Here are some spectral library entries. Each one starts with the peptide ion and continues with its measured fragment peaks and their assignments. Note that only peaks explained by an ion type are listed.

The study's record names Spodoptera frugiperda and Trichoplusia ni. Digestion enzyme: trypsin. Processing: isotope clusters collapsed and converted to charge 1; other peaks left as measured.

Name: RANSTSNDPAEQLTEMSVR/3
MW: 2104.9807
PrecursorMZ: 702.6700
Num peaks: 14
169.097 14 int(PA)
175.119 9 y1
472.216 16 b9^2+
492.262 15 y4
530.274 8 b5
621.305 22 y5
722.351 78 y6
731.344 7 b7
835.437 34 y7
846.368 100 b8
963.489 37 y8
1014.461 29 b10
1092.534 20 y9
1143.507 14 b11
Confidence: high

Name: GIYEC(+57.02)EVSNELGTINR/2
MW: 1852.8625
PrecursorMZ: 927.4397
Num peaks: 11
136.076 45 imm(Y)
293.113 10 int(YE)
334.179 10 b3
560.318 39 y5
673.402 15 y6
916.485 10 y8
1003.525 100 y9
1102.580 15 y10
1231.621 29 y11
1391.651 49 y12
1520.679 16 y13
Confidence: high

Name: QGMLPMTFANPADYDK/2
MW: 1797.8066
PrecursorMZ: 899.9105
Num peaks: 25
120.082 2 imm(F)
168.077 4 b2-18
186.087 19 b2
201.106 4 int(PM-28)
229.101 3 int(PM)
262.142 3 y2
289.135 5 a3
299.120 5 b3-18
300.101 9 b3-17
317.128 75 b3
412.202 8 b4-18
425.204 4 y3
430.216 3 b4
477.219 3 int(PMTF)
562.216 8 int(PADYD)
662.294 4 int(PMTFAN)
690.311 3 y6-18
708.319 52 y6
822.361 14 y7
893.404 10 y8
1040.469 12 y9
1141.512 19 y10
1272.579 4 y11
1369.612 100 y12
1482.688 4 y13
Confidence: high

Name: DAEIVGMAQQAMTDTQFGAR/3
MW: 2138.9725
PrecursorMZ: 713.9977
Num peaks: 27
159.077 24 a2
175.119 8 y1
187.072 47 b2
189.069 7 int(GM)
200.104 13 int(AQ)
215.139 6 int(EI-28)
243.135 6 int(EI)
257.124 6 int(QQ)
303.178 8 y3
316.114 99 b3
429.198 32 b4
450.246 20 y4
528.267 5 b5
578.308 10 y5
585.289 4 b6
679.355 46 y6
794.381 45 y7
877.416 5 y8-18
895.429 100 y8
1008.455 7 y9-18
1026.469 94 y9
1079.495 7 y10-18
1097.504 84 y10
1208.545 17 y11-17
1225.566 23 y11
1335.611 13 y12-18
1353.624 10 y12
Confidence: high